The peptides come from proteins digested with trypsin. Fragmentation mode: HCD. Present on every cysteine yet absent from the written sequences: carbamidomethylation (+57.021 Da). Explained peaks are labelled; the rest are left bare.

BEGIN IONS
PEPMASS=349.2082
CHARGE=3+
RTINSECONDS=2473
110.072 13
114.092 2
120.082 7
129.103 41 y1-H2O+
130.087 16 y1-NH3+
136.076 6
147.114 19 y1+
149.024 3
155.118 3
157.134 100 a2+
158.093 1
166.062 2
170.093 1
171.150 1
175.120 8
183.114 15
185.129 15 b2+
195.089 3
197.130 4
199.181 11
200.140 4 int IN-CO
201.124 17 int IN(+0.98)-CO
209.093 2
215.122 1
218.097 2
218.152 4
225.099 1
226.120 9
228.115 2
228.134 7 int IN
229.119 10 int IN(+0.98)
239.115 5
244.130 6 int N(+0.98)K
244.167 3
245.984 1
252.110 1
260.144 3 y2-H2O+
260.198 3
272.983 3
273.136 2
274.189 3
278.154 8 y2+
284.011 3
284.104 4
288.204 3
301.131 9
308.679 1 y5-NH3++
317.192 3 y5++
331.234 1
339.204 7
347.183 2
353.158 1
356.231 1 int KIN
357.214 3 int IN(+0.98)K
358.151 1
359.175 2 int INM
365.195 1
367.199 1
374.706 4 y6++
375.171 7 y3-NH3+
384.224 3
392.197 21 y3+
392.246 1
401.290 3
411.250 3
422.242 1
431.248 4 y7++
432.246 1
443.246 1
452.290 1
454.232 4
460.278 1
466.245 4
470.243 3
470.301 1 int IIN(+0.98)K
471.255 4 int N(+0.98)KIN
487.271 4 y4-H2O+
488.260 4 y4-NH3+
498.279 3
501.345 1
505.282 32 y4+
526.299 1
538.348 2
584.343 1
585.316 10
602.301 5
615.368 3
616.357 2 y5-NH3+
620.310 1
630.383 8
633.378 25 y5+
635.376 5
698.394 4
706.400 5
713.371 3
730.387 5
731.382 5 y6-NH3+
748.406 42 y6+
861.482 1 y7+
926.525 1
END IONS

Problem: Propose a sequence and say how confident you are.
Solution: AIIN(+0.98)KINMK
Confidence in the match: almost certain, 99%
Close rivals: -

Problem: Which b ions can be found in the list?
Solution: b2.

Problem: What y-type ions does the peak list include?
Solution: y1, y2, y3, y4, y5, y6 and y7.